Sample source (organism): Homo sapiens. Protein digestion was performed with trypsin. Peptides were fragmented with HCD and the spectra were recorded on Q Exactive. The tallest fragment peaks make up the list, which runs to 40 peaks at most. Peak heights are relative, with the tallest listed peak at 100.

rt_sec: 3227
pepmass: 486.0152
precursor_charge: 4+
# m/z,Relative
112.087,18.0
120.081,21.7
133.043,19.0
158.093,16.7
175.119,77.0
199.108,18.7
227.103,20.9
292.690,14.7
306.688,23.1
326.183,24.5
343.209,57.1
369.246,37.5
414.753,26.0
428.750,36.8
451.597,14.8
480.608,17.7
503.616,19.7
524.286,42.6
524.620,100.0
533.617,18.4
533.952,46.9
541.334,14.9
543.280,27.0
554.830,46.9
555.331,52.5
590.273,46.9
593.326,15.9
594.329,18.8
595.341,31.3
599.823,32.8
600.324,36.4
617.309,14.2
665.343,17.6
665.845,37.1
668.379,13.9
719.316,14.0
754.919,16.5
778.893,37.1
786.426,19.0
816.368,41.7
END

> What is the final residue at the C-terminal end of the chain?
Residue: arginine (R).

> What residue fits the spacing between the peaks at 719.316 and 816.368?
gap=97.052; residue=proline (P); residue mass=97.053

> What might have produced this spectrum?
(tmt)-RPEMLLRPESC(cam)PAR (very high)

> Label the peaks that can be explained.
- y1, 175.119
- y3, 343.209
- b7-NH3 2+ 13C, 555.331
- b7-NH3 2+, 554.830
- y5, 590.273
- y7, 816.368
- b5 2+, 428.750
- y10 2+ 13C, 600.324
- y10 2+, 599.823
- b3-NH3, 595.341
- y9 2+, 543.280
- y3-NH3, 326.183
- b3 2+, 306.688
- internal PE, 227.103
- Imm-C(cam), 133.043
- internal PE-CO, 199.108
- b11 3+, 533.617
- Imm-R-NH3, 112.087
- y11 2+, 665.343
- y1-NH3, 158.093
- y6, 719.316

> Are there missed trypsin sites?
None present.

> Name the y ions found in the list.
y1, y3, y5, y6, y7, y9, y10 and y11.